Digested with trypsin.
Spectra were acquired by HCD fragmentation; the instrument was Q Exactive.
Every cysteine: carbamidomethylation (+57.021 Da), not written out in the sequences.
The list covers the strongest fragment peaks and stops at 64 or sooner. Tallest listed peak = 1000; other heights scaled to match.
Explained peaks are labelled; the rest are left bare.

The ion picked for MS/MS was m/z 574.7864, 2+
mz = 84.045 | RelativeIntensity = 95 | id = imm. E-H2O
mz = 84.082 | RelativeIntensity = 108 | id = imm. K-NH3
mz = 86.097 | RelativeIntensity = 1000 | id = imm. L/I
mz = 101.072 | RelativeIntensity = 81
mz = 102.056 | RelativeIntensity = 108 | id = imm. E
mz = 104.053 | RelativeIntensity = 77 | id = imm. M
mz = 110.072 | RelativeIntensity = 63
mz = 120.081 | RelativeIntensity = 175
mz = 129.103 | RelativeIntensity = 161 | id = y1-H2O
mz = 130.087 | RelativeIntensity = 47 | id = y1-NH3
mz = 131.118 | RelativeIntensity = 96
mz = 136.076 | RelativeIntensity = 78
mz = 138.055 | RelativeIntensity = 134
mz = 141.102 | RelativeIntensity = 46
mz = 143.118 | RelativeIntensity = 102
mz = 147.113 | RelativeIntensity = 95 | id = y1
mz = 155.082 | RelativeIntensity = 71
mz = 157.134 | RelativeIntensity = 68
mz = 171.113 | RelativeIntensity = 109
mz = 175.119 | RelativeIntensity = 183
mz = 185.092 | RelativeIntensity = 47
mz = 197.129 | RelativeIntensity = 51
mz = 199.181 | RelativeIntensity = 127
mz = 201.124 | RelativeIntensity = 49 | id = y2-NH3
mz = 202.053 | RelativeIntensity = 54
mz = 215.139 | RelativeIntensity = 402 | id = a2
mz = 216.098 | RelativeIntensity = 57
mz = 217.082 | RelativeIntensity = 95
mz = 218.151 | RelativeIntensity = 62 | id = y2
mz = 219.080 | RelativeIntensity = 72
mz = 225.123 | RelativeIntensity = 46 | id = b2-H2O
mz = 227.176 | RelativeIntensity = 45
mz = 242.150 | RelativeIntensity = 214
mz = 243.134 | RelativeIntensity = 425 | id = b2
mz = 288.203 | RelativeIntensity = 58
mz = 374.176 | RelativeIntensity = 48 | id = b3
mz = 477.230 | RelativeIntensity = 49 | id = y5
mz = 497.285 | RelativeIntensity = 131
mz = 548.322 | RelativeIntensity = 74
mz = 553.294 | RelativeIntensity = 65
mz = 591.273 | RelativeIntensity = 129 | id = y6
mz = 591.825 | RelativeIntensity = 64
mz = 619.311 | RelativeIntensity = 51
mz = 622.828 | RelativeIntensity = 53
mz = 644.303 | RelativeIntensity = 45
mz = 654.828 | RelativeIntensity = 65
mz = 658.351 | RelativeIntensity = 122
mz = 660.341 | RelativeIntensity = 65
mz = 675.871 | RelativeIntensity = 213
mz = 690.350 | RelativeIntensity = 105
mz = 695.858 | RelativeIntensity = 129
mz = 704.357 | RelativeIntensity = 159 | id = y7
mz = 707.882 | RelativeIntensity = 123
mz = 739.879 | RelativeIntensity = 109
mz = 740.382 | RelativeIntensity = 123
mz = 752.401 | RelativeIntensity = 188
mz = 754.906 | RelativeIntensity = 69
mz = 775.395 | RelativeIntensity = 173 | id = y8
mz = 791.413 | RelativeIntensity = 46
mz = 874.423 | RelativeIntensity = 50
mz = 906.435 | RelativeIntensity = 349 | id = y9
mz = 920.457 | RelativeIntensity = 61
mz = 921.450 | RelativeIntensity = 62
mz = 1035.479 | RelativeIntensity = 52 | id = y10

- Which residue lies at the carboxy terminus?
  K, lysine.

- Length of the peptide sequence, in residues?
  11 residues long.

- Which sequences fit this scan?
  LEMALNSGDAK
Chance of being right: 99%
Also possible: none

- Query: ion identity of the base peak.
  The ion imm. L/I gives the peak at m/z 86.097; it corresponds to the immonium ion of leucine or isoleucine.

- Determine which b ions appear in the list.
  b2 and b3.